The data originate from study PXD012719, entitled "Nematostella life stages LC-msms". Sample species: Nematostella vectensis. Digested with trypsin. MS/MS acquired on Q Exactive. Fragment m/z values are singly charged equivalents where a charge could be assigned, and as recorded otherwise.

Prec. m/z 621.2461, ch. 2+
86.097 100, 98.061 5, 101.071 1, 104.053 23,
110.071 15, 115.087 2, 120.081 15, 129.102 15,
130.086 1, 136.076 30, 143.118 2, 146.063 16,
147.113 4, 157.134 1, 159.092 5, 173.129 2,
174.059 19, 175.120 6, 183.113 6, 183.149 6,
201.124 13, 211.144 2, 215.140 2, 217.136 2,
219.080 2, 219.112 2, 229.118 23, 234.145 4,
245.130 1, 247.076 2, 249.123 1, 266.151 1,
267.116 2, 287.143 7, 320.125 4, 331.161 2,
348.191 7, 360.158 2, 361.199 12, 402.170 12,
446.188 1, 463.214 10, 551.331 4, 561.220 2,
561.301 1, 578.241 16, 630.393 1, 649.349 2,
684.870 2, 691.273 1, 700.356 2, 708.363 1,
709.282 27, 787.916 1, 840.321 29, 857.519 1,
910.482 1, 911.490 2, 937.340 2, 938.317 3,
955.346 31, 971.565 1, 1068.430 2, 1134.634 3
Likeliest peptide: [+42.0106]-MLDMMDDNSK [99%]
Modified residues: acetylation on the N-terminus
Chemical formula: C48H80N12O20S3
Theoretical neutral mass: 1240.4774 Da
Error: +0.2 ppm
Matched intensity: 72%
Cleavages seen: 9 of 9
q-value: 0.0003
Measured neutral mass: 1240.478 Da
Annotated peaks: imm L/I at 86.097, y8 at 955.346, y7 at 840.321, y6 at 709.282, imm M at 104.053, LD internal at 229.118, b1 at 174.059, y5 at 578.241, a1 at 146.063, y1-H2O at 129.102, LD-CO internal at 201.124, b3 at 402.170, y4 at 463.214, y3 at 348.191, b2 at 287.143, y1 at 147.113, y2 at 234.145, y8-NH3 at 938.317, y9 at 1068.430, DM-CO internal at 219.080, DM internal at 247.076, y8-H2O at 937.340, LDM internal at 360.158, y3-NH3 at 331.161, y5-NH3 at 561.220, y4-NH3 at 446.188, y1-NH3 at 130.086, y6-H2O at 691.273